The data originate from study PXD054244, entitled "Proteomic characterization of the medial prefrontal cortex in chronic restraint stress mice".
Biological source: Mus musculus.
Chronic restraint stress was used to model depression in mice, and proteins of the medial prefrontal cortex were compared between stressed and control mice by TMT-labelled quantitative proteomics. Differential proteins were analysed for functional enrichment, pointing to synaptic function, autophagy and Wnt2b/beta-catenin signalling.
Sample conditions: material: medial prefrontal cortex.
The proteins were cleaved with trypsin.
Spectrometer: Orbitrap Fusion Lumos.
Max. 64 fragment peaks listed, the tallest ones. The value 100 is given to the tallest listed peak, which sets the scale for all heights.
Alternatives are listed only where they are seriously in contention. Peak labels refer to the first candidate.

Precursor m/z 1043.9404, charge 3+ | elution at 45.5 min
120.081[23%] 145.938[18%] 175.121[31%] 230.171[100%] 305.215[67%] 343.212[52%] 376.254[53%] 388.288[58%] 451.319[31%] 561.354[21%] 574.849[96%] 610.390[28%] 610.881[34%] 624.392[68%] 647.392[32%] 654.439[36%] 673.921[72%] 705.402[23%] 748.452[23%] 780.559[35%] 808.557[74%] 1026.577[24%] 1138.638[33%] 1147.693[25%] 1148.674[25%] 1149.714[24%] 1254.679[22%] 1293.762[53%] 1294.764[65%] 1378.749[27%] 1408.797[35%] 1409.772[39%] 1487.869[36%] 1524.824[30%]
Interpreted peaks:
* 175.121 = y1+ +R
* 343.212 = y3+ +PA
* 1293.762 = y9+
* 647.392 = y9++
* 1408.797 = y10+ +D
* 376.254 = b1+ +(+304.21)-A
* 808.557 = b2+ +K(+304.21)
* 1148.674 = b5+ +PNE
* 574.849 = b5++
* 624.392 = b6++ +V
* 673.921 = b7++ +V
* 780.559 = a2+
* 120.081 = immonium F
* 305.215 = tag ion
* 1294.764 = y9+ M+1
Possible identities:
#1 (+304.21)-AK(+304.21)PNEVVFLDDFGSNLK(+304.21)PAR, 0.90
Modified residues: a TMTpro tag on the N-terminus, a TMTpro tag on K2 and a TMTpro tag on K17
Matched intensity: 55%
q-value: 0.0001
Source protein: Bifunctional epoxide hydrolase 2 (Ephx2, P34914)
Precursor neutral mass: 3128.799 Da
Residues whose order the peaks leave open: P3-E5, F8-D10, F12-K17, P18-A19